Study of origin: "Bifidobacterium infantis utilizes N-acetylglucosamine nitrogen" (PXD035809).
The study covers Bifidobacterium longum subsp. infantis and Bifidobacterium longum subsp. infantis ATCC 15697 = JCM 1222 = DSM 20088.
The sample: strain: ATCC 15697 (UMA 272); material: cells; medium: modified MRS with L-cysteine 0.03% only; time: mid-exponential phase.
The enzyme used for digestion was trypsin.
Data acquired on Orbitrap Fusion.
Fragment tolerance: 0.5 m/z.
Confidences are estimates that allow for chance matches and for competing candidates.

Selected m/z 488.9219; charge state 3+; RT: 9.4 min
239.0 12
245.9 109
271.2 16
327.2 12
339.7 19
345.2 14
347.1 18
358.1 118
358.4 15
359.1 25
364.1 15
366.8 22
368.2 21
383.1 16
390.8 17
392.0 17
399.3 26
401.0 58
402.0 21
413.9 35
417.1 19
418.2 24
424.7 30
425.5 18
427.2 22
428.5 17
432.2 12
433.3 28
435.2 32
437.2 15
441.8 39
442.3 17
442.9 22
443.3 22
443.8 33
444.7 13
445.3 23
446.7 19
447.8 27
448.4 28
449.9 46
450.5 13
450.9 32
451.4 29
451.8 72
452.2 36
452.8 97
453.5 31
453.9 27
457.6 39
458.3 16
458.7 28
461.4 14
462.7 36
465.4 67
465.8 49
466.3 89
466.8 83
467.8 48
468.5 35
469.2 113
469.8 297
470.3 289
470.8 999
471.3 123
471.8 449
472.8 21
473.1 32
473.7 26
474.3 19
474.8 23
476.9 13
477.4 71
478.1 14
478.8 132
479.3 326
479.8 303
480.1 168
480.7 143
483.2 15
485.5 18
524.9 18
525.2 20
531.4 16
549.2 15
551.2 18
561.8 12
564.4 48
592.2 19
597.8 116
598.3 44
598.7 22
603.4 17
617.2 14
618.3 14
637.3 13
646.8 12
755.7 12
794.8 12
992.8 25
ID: GGRPGRPGQGQGQGR
Probability correct: 0.90
Modifications: none
Molecular formula: C57H97N27O19
Calculated mass: 1463.7454 Da
Protein: Translation initiation factor IF-2 (infB, B7GNA3)
Residues: 256-270
Protein's organism: Bifidobacterium longum
Fragment ions:
| m/z | ion |
|---|---|
| 597.8 | y12++ |
| 470.3 | y14+++ |
| 245.9 | b8+++ |